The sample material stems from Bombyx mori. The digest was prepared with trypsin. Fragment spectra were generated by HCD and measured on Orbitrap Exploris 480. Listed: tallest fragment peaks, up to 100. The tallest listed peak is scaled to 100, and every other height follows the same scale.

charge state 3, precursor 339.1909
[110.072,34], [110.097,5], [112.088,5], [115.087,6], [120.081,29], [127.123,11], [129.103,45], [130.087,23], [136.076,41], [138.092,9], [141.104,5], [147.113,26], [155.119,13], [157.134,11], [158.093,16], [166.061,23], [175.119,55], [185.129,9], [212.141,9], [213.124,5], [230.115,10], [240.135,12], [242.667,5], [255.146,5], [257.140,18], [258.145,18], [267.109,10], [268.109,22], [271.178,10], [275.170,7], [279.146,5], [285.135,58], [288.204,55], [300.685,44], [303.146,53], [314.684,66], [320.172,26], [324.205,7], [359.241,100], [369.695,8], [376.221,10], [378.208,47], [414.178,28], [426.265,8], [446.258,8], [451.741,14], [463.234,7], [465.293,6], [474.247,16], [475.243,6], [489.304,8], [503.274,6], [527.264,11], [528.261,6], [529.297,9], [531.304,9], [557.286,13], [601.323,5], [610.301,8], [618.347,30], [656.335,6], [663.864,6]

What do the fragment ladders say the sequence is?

The precursor's neutral mass is 1014.551 Da, given m/z 339.1909 and charge 3+.

From a start of water plus a proton (19.018), the y ions read from the C-terminal end:
y1 147.113: +128.095 = K
y2 275.170: +128.057 = Q
y3 376.221: +101.051 = T
y4 489.304: +113.083 = L/I
y5 618.347: +129.043 = E
Delta (MH+ - last y): 397.21 = a gap, not read here

Combined: [gap 397.21]ELTQK. These steps give only the mass of each gap. Each L may be isoleucine.

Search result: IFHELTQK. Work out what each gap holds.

IFH weighs 397.211, for the gap of 397.21.
Its calculated mass is 1014.550 Da, and the precursor gives 1014.551.

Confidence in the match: 0.99
Explained peaks: 110.072 is H immonium; 120.081 is F immonium; 129.103 is y1-H2O; 130.087 is y1-NH3; 147.113 is y1; 258.145 is y2-NH3; 275.170 is y2; 369.695 is y6-NH3++; 376.221 is y3; 378.208 is y6++; 414.178 is internal FHE; 451.741 is y7++; 489.304 is y4; 527.264 is b4; 601.323 is y5-NH3; 618.347 is y5